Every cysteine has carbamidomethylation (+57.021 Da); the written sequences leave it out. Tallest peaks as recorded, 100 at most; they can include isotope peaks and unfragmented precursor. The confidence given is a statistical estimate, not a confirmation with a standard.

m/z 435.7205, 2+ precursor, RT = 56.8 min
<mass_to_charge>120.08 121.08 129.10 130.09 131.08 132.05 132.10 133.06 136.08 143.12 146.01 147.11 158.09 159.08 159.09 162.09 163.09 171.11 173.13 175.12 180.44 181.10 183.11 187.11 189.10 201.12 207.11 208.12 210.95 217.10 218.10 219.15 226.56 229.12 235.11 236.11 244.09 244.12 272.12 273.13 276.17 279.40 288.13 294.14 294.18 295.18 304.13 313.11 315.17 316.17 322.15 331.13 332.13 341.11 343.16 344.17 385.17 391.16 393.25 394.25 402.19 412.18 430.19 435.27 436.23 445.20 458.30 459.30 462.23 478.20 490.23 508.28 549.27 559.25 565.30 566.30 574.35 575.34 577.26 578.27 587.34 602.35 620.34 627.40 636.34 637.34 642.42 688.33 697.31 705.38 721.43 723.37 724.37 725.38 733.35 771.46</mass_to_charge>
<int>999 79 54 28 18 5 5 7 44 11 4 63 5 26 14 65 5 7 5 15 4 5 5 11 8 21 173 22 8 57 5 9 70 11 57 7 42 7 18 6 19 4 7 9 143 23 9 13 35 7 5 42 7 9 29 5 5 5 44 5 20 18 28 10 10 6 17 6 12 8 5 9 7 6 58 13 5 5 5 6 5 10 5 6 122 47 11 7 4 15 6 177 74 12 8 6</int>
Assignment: FSAGDVFK (prob. 0.99)
Chemical formula: C41H59N9O12
Error: -2.1 ppm
Share of listed intensity explained: 78%
Bonds covered: 7 of 7
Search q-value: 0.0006
Source protein: Carbohydrate ABC transporter permease (CBS1_09110, A0AAE5XDI3)
Residues: 487-494
Protein's organism: Fervidobacterium changbaicum
Measured neutral mass: 869.426 Da
Assignments:
immonium F 120.08
y7 723.37
a2 207.11
y2 294.18
y6 636.34
immonium F 13C 121.08
y7 13C 724.37
y1 147.11
y5 565.30
b2-18 217.10
b2 235.11
y1-18 129.10
y6 13C 637.34
y3 393.25
internal AGD 244.09
internal SAGD 331.13
internal AGDV 343.16
y1-17 130.09
internal SA 159.08
y2 13C 295.18
a2 13C 208.12
y2-18 276.17
internal GDV 272.12
internal SA-28 131.08
y5 13C 566.30
y7 13C2 725.38
y4 508.28
b5 478.20
b2 13C 236.11
internal SAGD 13C 332.13
b3-18 288.13
internal GDV 13C 273.13
b6-18 559.25
b6 577.26
internal AGDV 13C 344.17
b2-18 13C 218.10
y3 13C 394.25

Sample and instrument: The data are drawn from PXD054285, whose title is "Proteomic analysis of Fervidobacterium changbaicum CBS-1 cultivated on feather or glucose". The sample was taken from Fervidobacterium changbaicum. Sample conditions: strain: CBS-1; genome: CP026721. Protease: trypsin. Instrument used: Orbitrap Exploris 480.